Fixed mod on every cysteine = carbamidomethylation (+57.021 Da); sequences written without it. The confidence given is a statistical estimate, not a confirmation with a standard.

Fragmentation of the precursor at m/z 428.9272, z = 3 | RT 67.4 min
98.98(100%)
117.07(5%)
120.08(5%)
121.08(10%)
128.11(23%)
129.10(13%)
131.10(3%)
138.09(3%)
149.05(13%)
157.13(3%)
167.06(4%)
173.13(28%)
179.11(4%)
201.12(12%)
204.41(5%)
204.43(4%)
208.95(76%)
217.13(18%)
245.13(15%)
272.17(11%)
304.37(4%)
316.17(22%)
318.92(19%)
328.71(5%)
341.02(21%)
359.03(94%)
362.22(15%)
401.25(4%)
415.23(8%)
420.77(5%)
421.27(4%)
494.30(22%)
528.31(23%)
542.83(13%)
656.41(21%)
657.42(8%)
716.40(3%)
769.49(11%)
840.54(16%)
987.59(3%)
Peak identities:
y2 272.17
y3 415.23
y4 528.31
y5 656.41
y5 2+ 328.71
y6 769.49
y7 840.54
y7 2+ 420.77
y8 987.59
y8 2+ 494.30
y9 2+ 542.83
y9 3+ 362.22
b2 201.12
a2 173.13
internal PFA 316.17
immonium F 120.08
Sequence: VTPFAIKLE(+14.02)PR
Estimated probability: 0.90
Formula: C61H101N15O15 | Monoisotopic mass: 1283.7602 Da | Matched intensity: 33% | Backbone bonds with an ion: 8 of 10 | Measured neutral mass: 1283.760 Da | Order taken from the database: V1-T2, P10-R11

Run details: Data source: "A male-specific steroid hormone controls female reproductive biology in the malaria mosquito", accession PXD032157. Biological source: Anopheles gambiae str. PEST. The study asks which steroid hormones control female post-mating biology in Anopheles gambiae and identifies a male-specific ecdysteroid (3D20E) and its activating phosphatase. For proteomics, 15N-labelled virgin females were mated to unlabelled males, and female atria were collected at 3, 12 and 24 hours post-mating, alongside virgin atria and virgin male accessory glands, to identify male ejaculate proteins. Soluble (supernatant) and insoluble (pellet) fractions were analysed separately. Conditions of this sample: material: female atrium (lower reproductive tract); treatment: mated to unlabelled male; time: 24 hours post-mating; extract: pellet (insoluble fraction). Digest: trypsin. The peptide ions were fragmented by HCD; the mass spectrometer was Q Exactive HF.